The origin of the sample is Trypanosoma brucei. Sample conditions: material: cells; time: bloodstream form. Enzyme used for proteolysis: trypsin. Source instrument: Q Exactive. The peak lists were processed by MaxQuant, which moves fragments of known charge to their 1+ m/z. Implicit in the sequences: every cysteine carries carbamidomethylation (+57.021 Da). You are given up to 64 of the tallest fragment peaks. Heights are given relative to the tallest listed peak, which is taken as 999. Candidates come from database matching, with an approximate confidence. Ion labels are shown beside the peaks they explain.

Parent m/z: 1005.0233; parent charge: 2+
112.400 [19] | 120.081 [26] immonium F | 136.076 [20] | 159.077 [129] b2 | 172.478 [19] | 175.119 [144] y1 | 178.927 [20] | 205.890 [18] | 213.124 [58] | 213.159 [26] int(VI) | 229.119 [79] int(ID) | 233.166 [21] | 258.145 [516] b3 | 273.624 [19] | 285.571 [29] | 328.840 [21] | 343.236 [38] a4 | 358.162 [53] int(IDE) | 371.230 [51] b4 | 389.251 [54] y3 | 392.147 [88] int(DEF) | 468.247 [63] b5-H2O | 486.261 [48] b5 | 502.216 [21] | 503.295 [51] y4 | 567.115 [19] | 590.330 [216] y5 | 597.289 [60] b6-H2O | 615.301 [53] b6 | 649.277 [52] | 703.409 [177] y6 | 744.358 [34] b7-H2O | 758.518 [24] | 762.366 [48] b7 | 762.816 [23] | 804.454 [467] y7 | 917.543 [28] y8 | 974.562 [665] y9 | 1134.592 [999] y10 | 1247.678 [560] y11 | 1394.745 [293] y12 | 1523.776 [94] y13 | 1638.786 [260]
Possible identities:
1) TGVIDEFLCGLTLSNTLR	secure
Modifications: only the fixed ones; Formula: C87H145N23O29S; Theoretical neutral mass: 2008.0299 Da; Precursor error: +1.1 ppm; Bonds covered: 15 of 17; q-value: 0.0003; Precursor neutral mass: 2008.032 Da; Residues whose order the peaks leave open: T1-G2, T16-L17